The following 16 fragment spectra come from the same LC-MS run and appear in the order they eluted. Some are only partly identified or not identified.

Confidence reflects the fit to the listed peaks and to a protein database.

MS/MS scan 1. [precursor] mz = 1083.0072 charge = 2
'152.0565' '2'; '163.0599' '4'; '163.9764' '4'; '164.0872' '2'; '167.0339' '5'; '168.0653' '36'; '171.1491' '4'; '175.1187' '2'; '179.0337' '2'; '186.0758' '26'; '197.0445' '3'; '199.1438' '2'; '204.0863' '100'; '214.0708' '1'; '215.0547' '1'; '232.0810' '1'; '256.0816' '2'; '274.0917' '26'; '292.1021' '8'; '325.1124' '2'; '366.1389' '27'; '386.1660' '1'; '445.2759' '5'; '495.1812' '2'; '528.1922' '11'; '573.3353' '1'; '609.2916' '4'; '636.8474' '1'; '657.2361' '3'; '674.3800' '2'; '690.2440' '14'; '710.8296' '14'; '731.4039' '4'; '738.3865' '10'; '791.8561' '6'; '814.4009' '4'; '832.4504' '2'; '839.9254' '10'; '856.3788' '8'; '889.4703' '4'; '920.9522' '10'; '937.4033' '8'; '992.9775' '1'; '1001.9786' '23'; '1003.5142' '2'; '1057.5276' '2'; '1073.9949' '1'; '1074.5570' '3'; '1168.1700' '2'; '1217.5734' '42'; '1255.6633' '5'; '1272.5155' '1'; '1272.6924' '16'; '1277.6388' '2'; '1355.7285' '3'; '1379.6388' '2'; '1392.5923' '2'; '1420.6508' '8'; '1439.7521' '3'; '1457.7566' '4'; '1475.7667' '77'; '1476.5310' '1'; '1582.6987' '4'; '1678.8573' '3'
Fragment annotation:
y4+	445.28
y5+ +Q	573.34
y6+ +T	674.38
y7+ +G	731.40
y8+ +T	832.45
y9+ +G	889.47
y10+ +N	1003.51
y11+ +A	1074.56
b2+ +VV	199.14
y11-NH3+	1057.53
a2+	171.15
HexNAc-2H2O oxonium	168.07
HexNAc-H2O oxonium	186.08
HexNAc oxonium	204.09
HexHexNAc oxonium	366.14
Hex2HexNAc oxonium	528.19
Y0++	636.85
Y1++	738.39
Y2++	839.93
Y3++	920.95
Y4++	1001.98
Y0+	1272.69
Y1+	1475.77
Y2+	1678.86
Potential peptides:
1. VVANGTGTQGQLK plus an N-glycan near 892 Da; its composition is open (fairly confident, 90%)

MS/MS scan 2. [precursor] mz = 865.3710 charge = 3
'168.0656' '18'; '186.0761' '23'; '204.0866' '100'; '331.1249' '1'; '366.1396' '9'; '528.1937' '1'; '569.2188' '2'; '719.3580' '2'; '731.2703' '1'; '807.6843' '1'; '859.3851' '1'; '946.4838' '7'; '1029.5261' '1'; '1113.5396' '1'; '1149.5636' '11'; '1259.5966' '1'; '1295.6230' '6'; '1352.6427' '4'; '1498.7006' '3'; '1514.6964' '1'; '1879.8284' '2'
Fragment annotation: no assignments
Potential peptides: not identified

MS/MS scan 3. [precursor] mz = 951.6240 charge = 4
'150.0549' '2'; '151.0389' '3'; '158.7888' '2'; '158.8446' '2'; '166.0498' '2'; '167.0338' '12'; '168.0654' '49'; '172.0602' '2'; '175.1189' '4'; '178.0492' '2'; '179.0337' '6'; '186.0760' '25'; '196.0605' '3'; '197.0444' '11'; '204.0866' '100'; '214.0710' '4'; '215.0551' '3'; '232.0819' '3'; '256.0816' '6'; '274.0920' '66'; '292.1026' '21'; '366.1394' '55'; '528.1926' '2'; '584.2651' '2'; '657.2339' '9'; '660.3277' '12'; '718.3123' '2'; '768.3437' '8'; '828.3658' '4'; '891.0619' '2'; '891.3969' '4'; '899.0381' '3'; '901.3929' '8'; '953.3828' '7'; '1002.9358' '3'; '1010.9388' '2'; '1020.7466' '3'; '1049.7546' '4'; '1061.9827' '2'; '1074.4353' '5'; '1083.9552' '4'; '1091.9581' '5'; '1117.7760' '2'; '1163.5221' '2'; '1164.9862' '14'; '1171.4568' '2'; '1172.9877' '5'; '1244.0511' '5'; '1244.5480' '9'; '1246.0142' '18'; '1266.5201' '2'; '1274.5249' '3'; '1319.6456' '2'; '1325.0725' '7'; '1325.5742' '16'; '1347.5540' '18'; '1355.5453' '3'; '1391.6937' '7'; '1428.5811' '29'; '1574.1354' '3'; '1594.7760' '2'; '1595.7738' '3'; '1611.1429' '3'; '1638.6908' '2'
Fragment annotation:
y1+ +R	175.12
y9++	584.27
HexNAc-2H2O oxonium	168.07
HexNAc-H2O oxonium	186.08
HexNAc oxonium	204.09
NeuAc-H2O oxonium	274.09
NeuAc oxonium	292.10
HexHexNAc oxonium	366.14
Hex2HexNAc oxonium	528.19
HexHexNAcNeuAc oxonium	657.23
Y1++	828.37
Y1+Fuc++	901.39
Y2+Fuc++	1002.94
Y3++	1010.94
Y4++	1091.96
Y5++	1172.99
Potential peptides:
1. REC(cam)HFFN(HexNAc4Hex5Fuc1NeuAc2)GTER (fairly confident, 90%)
Modifications: carbamidomethylation on C3 and an N-glycan of composition HexNAc4Hex5Fuc1NeuAc2 on N7

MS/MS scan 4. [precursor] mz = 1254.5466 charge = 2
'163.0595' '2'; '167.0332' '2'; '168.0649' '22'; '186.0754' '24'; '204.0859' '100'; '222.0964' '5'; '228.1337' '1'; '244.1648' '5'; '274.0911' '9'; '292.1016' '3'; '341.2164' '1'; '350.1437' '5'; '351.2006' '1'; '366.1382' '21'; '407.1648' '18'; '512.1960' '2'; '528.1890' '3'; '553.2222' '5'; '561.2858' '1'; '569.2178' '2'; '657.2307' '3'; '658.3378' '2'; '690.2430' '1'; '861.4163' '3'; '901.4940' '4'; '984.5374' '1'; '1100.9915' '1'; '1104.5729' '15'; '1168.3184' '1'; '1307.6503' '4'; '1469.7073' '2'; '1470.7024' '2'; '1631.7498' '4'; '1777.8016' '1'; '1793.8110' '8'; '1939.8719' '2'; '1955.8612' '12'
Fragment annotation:
y2+ +PK	244.16
y5+ +TTD	561.29
b2+ +LN	228.13
b3+ +L	341.22
b6+ +TTD	658.34
HexNAc-2H2O oxonium	168.06
HexNAc-H2O oxonium	186.08
HexNAc oxonium	204.09
HexHexNAc oxonium	366.14
HexHexNAcFuc oxonium	512.20
Hex2HexNAc oxonium	528.19
Y0+	901.49
Y1+	1104.57
Y2+	1307.65
Y3+	1469.71
Y4+	1631.75
Y5+	1793.81
Y3+ isotope	1470.70
Potential peptides:
1. LNLTTDPK plus an N-glycan near 1607 Da; its composition is open (fairly confident, 90%)

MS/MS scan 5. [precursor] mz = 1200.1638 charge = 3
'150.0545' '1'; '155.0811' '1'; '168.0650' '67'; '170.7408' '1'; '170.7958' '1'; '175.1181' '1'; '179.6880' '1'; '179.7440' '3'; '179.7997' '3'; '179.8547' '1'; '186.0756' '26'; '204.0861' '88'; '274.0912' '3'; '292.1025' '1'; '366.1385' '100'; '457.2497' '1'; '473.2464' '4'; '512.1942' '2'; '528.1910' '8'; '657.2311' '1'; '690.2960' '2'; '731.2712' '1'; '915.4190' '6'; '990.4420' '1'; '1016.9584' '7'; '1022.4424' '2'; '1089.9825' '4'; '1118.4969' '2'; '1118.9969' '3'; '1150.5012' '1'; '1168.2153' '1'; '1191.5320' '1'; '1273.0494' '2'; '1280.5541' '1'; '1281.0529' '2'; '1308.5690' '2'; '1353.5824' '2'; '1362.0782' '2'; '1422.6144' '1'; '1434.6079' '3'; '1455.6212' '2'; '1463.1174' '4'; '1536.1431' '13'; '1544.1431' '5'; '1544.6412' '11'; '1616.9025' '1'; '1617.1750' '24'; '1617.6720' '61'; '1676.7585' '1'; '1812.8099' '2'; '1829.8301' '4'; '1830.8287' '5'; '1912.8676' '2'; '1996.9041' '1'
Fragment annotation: no assignments
Potential peptides: unknown

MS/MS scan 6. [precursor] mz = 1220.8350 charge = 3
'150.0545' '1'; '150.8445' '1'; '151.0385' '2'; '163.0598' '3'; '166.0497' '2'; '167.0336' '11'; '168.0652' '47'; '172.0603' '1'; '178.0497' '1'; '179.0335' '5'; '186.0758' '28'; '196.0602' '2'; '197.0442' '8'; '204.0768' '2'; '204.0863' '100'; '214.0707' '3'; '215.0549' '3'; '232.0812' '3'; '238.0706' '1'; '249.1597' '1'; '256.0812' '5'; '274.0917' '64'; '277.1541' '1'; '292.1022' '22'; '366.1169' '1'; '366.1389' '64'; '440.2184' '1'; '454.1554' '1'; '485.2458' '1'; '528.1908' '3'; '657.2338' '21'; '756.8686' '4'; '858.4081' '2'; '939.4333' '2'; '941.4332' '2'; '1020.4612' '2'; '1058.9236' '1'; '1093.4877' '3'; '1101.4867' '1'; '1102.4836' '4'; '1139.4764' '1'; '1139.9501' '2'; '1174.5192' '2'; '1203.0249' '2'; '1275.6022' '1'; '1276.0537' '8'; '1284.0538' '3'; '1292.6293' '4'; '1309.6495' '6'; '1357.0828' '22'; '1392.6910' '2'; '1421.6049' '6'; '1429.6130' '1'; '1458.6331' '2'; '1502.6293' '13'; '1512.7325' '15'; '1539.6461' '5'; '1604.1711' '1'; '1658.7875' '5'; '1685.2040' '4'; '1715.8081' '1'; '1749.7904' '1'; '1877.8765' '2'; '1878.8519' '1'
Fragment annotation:
y4+	485.25
b2+ +YL	277.15
b3+ +Y	440.22
a2+	249.16
HexNAc-2H2O oxonium	168.07
HexNAc-H2O oxonium	186.08
HexNAc oxonium	204.09
NeuAc-H2O oxonium	274.09
NeuAc oxonium	292.10
HexHexNAc oxonium	366.14
Hex2HexNAc oxonium	528.19
HexHexNAcNeuAc oxonium	657.23
Y1++	756.87
Y2++	858.41
Y3++	939.43
Y4++	1020.46
Y5++	1101.49
Y0+	1309.65
Y1+	1512.73
Y1+Fuc+	1658.79
Y2+	1715.81
Y3+	1877.88
Potential peptides:
1. YLYLASN(HexNAc4Hex5Fuc1NeuAc2)HSNK (fairly confident, 90%)
Modifications: an N-glycan of composition HexNAc4Hex5Fuc1NeuAc2 on N7

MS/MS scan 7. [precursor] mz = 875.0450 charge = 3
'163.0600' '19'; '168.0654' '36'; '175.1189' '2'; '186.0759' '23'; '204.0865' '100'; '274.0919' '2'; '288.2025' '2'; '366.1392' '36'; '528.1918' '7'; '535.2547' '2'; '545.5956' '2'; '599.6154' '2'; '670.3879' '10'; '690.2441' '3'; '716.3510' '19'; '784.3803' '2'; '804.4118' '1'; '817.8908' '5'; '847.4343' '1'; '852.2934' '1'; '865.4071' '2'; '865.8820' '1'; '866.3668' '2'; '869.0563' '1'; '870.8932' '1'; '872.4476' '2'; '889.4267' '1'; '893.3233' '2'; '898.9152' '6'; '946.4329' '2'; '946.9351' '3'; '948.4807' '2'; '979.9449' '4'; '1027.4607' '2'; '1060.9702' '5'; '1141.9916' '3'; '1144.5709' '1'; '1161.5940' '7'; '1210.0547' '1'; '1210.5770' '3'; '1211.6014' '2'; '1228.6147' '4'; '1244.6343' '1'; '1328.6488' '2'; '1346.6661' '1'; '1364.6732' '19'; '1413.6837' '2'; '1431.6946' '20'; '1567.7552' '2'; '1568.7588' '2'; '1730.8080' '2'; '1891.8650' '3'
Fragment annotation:
y4+	535.25
y7+ +AQI	847.43
y8+ +T	948.48
HexNAc-2H2O oxonium	168.07
HexNAc-H2O oxonium	186.08
HexNAc oxonium	204.09
HexHexNAc oxonium	366.14
Hex2HexNAc oxonium	528.19
Y2++	784.38
Y3++	865.41
Y4++	946.43
Y5++	1027.46
Y0+	1161.59
Y1+	1364.67
Y2+	1567.76
Y4+	1891.87
Y4++ isotope	946.94
Y2+ isotope	1568.76
Potential peptides:
1. N(HexNAc4Hex4)VTAQIC(cam)IDK selected as M+1 (fairly confident, 90%)
Modifications: an N-glycan of composition HexNAc4Hex4 on N1 and carbamidomethylation on C7

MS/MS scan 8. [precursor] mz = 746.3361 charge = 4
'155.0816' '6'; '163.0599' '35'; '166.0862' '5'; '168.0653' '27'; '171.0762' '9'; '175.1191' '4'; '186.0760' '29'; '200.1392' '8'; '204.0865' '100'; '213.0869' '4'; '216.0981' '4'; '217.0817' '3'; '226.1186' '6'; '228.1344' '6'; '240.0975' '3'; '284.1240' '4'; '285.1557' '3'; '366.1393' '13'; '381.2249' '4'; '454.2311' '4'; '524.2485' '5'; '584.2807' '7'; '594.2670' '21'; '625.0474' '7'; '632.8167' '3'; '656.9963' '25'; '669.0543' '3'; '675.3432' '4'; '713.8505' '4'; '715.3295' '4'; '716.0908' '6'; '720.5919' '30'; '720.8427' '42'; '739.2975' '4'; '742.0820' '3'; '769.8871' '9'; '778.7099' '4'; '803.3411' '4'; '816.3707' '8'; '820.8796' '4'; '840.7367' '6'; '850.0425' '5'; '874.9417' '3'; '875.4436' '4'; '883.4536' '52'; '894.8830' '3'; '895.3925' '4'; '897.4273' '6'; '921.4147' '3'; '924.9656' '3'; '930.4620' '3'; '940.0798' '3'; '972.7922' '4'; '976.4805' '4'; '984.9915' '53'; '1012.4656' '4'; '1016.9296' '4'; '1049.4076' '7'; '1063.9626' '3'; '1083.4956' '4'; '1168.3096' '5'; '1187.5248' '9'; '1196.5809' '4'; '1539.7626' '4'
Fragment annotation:
y8+	897.43
y9+ +D	1012.47
y10+ +A	1083.50
y11+ +L	1196.58
y15++	769.89
b2+ +NI	228.13
b5-NH3+	454.23
a2+	200.14
HexNAc-2H2O oxonium	168.07
HexNAc-H2O oxonium	186.08
HexNAc oxonium	204.09
HexHexNAc oxonium	366.14
Y3++++	584.28
Y1+++	657.00
Y3+++	778.71
Y0++	883.45
Y1++	984.99
internal-SGA	216.10
Potential peptides:
1. N(HexNAc2Hex5)ISGVVLADHSGAFHNK (fairly confident, 90%)
Modifications: an N-glycan of composition HexNAc2Hex5 on N1

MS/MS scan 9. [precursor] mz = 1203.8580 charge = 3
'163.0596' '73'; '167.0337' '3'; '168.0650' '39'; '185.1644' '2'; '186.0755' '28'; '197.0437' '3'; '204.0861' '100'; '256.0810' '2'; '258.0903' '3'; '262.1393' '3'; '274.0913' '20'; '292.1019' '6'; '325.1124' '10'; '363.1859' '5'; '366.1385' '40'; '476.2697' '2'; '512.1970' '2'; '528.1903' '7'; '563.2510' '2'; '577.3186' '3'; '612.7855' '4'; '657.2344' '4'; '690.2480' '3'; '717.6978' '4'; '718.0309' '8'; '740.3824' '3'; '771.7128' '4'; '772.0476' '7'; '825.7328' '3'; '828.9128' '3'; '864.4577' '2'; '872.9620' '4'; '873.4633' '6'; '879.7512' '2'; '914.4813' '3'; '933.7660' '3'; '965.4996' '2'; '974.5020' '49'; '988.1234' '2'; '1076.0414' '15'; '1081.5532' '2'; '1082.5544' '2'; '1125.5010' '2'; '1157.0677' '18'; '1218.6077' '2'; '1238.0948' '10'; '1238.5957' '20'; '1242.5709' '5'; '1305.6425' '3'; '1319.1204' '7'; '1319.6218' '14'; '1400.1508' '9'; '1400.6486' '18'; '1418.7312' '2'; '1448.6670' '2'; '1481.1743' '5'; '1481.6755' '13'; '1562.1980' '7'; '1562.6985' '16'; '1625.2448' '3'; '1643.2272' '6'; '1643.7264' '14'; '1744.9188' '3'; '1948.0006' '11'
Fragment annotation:
y2+ +DK	262.14
y3+ +T	363.19
y4+ +L	476.27
y5+ +T	577.32
y6+ +Y	740.38
y9+ +NNI	1081.55
y10+ +H	1218.61
y11+ +S	1305.64
y12+ +L	1418.73
a2+	185.16
HexNAc-2H2O oxonium	168.07
HexNAc-H2O oxonium	186.08
HexNAc oxonium	204.09
HexHexNAc oxonium	366.14
Hex2HexNAc oxonium	528.19
Y2+++	717.70
Y3+++	771.71
Y4+++	825.73
Y0++	872.96
Y5+++	879.75
Y1++	974.50
Y2++	1076.04
Y3++	1157.07
Y4++	1238.09
Y5++	1319.12
Y0+	1744.92
Y1+	1948.00
Y2+++ isotope	718.03
Y3+++ isotope	772.05
Y0++ isotope	873.46
y9+ isotope	1082.55
Y4++ isotope	1238.60
Y5++ isotope	1319.62
Potential peptides:
1. VLNLSHNNIYTLTDK, glycosylated (about 1865 Da of glycan, composition uncertain) (fairly confident, 90%)

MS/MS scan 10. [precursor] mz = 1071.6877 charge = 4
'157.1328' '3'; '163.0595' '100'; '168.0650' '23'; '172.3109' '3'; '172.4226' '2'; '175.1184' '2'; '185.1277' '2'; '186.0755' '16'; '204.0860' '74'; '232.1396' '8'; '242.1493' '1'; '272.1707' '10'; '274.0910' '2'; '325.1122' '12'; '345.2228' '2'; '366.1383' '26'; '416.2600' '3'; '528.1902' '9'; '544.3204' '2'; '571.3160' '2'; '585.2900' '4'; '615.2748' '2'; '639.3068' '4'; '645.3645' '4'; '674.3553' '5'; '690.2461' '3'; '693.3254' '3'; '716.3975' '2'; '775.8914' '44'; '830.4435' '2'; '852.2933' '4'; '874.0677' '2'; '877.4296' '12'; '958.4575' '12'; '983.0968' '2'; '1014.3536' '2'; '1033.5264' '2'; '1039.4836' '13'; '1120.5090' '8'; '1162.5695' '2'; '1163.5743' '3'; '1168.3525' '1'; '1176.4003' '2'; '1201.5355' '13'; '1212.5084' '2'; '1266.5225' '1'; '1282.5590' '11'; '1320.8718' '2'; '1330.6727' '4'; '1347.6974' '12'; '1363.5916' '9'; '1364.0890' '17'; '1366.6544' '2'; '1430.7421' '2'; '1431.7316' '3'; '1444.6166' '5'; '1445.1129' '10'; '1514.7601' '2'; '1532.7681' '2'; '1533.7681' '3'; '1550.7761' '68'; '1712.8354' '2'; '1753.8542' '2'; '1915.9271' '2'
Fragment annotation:
y1+ +R	175.12
y2+ +G	232.14
y3+ +L	345.22
y4+ +A	416.26
y5+ +Q	544.32
y6+ +T	645.36
y7+ +A	716.40
y8+ +N	830.44
y11+ +GFE	1163.57
b2+ +AL	185.13
b3+ +G	242.15
b6-NH3+	615.27
a2+	157.13
HexNAc-2H2O oxonium	168.07
HexNAc-H2O oxonium	186.08
HexNAc oxonium	204.09
NeuAc-H2O oxonium	274.09
HexHexNAc oxonium	366.14
Hex2HexNAc oxonium	528.19
Y2+++	585.29
Y3+++	639.31
Y0++	674.36
Y4+++	693.33
Y1++	775.89
Y2++	877.43
Y3++	958.46
Y4++	1039.48
Y5++	1120.51
Y0+	1347.70
Y1+	1550.78
Y2+	1753.85
Potential peptides:
1. ALGFENATQALGR plus an N-glycan near 2936 Da; its composition is open (fairly confident, 90%)

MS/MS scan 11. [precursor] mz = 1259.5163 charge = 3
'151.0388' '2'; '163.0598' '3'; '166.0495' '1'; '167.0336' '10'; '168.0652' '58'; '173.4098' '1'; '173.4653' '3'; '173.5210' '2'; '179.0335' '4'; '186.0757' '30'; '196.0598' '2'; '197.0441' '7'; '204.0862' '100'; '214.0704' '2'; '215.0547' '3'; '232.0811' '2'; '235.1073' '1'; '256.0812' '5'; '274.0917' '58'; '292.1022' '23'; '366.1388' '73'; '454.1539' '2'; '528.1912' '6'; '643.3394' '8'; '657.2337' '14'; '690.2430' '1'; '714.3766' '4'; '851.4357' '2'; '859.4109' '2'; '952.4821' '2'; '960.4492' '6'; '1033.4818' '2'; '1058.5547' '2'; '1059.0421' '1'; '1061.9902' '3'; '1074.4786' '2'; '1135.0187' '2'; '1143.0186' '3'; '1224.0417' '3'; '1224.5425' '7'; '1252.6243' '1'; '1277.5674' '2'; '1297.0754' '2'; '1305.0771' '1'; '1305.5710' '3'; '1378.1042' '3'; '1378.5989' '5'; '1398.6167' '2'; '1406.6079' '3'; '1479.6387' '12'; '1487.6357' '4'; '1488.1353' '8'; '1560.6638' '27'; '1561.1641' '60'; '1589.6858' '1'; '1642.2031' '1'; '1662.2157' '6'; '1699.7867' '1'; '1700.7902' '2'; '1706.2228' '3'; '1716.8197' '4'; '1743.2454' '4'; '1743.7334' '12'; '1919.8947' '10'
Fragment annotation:
y6+	643.34
y7+ +A	714.38
y8+ +H	851.44
y9+ +T	952.48
b2+ +SF	235.11
b9+	1074.48
HexNAc-2H2O oxonium	168.07
HexNAc-H2O oxonium	186.08
HexNAc oxonium	204.09
NeuAc-H2O oxonium	274.09
NeuAc oxonium	292.10
HexHexNAc oxonium	366.14
Hex2HexNAc oxonium	528.19
HexHexNAcNeuAc oxonium	657.23
Y1++	960.45
Y1+Fuc++	1033.48
Y2++	1061.99
Y2+Fuc++	1135.02
Y3++	1143.02
Y4++	1224.04
Y5++	1305.08
Y0+	1716.82
Y1+	1919.89
Y4++ isotope	1224.54
Y5++ isotope	1305.57
Potential peptides:
1. SFMVN(HexNAc4Hex5Fuc1NeuAc1)WTHAPGNVEK (fairly confident, 90%)
Modifications: an N-glycan of composition HexNAc4Hex5Fuc1NeuAc1 on N5

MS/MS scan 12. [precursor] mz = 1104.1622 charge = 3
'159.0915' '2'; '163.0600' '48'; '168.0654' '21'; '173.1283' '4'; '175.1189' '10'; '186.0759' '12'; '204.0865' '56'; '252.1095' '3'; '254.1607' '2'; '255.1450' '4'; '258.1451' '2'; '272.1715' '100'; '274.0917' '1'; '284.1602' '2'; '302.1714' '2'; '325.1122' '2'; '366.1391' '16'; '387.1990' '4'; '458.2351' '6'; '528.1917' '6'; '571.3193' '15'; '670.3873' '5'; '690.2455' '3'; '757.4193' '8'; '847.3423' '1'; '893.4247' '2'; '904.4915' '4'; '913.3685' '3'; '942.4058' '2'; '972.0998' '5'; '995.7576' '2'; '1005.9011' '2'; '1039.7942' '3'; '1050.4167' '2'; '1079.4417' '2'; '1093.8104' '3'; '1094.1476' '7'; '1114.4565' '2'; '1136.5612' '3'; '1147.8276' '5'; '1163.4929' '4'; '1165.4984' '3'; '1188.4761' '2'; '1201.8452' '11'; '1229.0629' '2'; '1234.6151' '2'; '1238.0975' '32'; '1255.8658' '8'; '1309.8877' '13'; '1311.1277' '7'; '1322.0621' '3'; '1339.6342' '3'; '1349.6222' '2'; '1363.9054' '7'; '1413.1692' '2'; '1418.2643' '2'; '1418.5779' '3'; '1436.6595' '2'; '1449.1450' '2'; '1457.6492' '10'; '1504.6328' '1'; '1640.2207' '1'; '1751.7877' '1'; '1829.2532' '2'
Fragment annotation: no assignments
Potential peptides: none found

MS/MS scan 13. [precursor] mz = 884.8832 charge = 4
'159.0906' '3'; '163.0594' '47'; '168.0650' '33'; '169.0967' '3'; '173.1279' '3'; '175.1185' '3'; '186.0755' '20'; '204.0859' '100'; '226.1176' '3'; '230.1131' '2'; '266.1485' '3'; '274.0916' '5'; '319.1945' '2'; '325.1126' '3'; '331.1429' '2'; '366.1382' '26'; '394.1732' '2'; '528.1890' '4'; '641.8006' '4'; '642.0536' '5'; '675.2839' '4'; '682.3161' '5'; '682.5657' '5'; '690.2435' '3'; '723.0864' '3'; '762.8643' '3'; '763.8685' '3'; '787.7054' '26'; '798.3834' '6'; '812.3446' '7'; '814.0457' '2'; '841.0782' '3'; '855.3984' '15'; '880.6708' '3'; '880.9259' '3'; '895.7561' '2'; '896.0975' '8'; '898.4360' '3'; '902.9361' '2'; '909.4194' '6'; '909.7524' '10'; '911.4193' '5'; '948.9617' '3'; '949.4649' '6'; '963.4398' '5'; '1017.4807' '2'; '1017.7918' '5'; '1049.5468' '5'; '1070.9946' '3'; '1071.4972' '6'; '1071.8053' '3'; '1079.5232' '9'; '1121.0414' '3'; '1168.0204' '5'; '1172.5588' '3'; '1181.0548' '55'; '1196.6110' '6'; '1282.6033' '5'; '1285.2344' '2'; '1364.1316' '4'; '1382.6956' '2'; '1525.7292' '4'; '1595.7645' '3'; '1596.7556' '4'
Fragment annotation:
y3+ +C(cam)SK	394.17
y6+ +GSH	675.28
y7+ +H	812.34
y8+ +V	911.42
y14++	762.86
y15+ +A	1595.76
y15++	798.38
y17++ +SL	898.44
y18++ +T	948.96
HexNAc-2H2O oxonium	168.07
HexNAc-H2O oxonium	186.08
HexNAc oxonium	204.09
HexHexNAc oxonium	366.14
Hex2HexNAc oxonium	528.19
Y2++++	641.80
Y3++++	682.32
Y1+++	787.71
Y2+++	855.40
Y3+++	909.42
Y4+++	963.44
Y0++	1079.52
Y1++	1181.05
Y2++	1282.60
Y2++++ isotope	642.05
Y3++++ isotope	682.57
Y3+++ isotope	909.75
y18++ isotope	949.46
y15+ isotope	1596.76
Potential peptides:
1. FN(HexNAc2Hex6)TSLAGDLTNLVHGSHC(cam)SK (fairly confident, 90%)
Modifications: an N-glycan of composition HexNAc2Hex6 on N2 and carbamidomethylation on C18

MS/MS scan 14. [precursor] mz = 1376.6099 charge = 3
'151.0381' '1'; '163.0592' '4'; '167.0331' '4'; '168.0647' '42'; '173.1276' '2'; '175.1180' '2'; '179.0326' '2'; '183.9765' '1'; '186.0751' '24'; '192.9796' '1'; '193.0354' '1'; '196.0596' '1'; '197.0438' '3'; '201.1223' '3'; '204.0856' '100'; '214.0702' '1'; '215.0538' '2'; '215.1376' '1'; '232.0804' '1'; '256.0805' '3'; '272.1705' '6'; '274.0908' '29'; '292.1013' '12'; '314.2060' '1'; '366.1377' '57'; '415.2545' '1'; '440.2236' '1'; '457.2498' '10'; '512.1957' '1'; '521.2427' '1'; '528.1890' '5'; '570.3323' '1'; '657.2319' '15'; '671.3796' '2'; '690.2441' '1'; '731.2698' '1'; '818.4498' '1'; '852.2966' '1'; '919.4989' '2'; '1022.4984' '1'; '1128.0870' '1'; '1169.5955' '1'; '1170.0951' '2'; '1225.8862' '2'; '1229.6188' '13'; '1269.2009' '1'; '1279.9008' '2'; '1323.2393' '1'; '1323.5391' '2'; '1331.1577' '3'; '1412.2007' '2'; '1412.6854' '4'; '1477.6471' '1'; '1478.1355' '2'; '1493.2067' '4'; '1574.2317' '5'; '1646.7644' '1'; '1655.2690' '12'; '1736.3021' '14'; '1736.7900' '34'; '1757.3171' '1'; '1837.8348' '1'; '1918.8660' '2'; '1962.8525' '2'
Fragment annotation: no assignments
Potential peptides: unassigned

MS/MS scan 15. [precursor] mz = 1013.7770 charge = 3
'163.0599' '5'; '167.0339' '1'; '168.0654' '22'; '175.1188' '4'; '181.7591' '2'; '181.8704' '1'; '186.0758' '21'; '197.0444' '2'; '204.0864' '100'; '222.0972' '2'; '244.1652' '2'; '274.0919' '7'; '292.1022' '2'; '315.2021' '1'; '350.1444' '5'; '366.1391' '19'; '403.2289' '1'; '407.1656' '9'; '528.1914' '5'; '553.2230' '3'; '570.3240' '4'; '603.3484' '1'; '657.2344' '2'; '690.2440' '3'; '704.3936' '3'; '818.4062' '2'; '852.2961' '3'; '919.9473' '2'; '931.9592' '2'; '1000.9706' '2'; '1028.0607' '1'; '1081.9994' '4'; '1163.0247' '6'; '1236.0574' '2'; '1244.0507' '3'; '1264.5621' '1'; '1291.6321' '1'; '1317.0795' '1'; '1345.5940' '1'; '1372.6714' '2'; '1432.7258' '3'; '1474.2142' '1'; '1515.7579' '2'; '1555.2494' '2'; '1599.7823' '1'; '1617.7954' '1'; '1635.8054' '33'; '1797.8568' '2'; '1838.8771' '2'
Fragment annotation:
y1+ +R	175.12
y3+ +LD	403.23
y5+ +SI	603.35
y6+ +T	704.39
HexNAc-2H2O oxonium	168.07
HexNAc-H2O oxonium	186.08
HexNAc oxonium	204.09
HexHexNAc oxonium	366.14
Hex2HexNAc oxonium	528.19
Y1++	818.41
Y2++	919.95
Y3++	1000.97
Y4++	1082.00
Y5++	1163.02
Y0+	1432.73
Y1+	1635.81
Y2+	1838.88
Potential peptides:
1. DTGELNVTSILDR with an N-glycan of about 1607 Da, composition not settled (fairly confident, 90%)

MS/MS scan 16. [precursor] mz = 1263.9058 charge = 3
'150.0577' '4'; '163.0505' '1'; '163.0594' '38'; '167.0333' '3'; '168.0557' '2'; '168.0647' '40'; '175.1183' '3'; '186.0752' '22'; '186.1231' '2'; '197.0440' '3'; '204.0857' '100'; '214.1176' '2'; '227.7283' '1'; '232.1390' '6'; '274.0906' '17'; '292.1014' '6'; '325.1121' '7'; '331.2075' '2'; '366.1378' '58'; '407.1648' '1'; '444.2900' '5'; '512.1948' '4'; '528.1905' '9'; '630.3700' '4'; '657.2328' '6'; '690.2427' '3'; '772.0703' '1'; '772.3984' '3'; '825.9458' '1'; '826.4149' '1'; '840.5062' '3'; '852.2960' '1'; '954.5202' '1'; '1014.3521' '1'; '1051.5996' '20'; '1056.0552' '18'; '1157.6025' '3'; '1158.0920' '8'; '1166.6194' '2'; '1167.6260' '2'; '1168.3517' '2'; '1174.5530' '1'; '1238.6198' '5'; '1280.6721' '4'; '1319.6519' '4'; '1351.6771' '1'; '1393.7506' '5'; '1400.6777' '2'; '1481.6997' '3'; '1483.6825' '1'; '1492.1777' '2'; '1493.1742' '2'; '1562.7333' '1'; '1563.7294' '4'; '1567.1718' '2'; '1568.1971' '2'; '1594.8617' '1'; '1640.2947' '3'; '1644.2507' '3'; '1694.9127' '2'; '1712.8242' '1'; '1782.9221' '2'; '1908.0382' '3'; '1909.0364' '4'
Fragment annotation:
y1+ +R	175.12
y2+ +G	232.14
y3+ +V	331.21
y4+ +L	444.29
y5+ +W	630.37
y7+ +PI	840.51
y9+ +PN	1051.60
y10+ +D	1166.62
y11+ +N	1280.67
y12+ +L	1393.75
y15+ +TTV	1694.91
b2+ +NV	214.12
a2+	186.12
HexNAc-2H2O oxonium	168.06
HexNAc-H2O oxonium	186.08
HexNAc oxonium	204.09
NeuAc-H2O oxonium	274.09
NeuAc oxonium	292.10
HexHexNAc oxonium	366.14
HexHexNAcFuc oxonium	512.19
Hex2HexNAc oxonium	528.19
HexHexNAcNeuAc oxonium	657.23
Y2+++	772.07
Y0++	954.52
Y1++	1056.06
Y2++	1157.60
Y3++	1238.62
Y4++	1319.65
Y5++	1400.68
Y0+	1908.04
Y2+++ isotope	772.40
y10+ isotope	1167.63
Y0+ isotope	1909.04
Potential peptides:
1. NVTTVLNDPNPIWLVGR plus an N-glycan near 1882 Da; its composition is open (fairly confident, 90%)

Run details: Tissue samples come in paired C and N pieces from nine donors (G2–G10), possibly cancer and adjacent normal tissue. Plasma and RB samples were processed in triplicate with additional pretreatment variants (SMSC, RPR). The proteins were cleaved with trypsin. The technique used to fragment the peptides was HCD.